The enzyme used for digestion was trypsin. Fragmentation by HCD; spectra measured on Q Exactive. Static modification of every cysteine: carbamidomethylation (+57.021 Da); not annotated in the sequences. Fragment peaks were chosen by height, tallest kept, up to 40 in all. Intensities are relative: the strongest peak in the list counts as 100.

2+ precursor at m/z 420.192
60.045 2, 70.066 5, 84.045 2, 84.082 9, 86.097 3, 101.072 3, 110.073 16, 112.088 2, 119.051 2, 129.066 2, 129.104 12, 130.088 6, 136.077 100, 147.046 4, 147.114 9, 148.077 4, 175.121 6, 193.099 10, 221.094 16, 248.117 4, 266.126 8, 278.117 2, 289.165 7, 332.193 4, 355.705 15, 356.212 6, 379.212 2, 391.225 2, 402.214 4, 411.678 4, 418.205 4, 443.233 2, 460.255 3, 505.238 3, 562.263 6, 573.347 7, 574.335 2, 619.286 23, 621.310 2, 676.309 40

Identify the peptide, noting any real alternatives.
YGGGSEGGR
Probability: 99%

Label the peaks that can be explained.
m/z 175.12: y1 +R
m/z 289.17: y3 +GG
m/z 418.21: y4 +E
m/z 505.24: y5 +S
m/z 562.26: y6 +G
m/z 619.29: y7 +G
m/z 676.31: y8 +G
m/z 221.09: b2 +YG
m/z 278.12: b3 +G
m/z 193.10: a2
m/z 411.68: precursor-NH3++
m/z 60.05: S immonium
m/z 84.05: E-H2O immonium
m/z 112.09: R-NH3 immonium
m/z 136.08: Y immonium

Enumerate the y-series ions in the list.
y1, y3, y4, y5, y6, y7 and y8.

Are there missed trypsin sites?
No missed cleavages.

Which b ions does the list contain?
b2 and b3.

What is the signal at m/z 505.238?
At m/z 505.238 the ion is y5, which denotes the last 5 residues (SEGGR), charge 1+.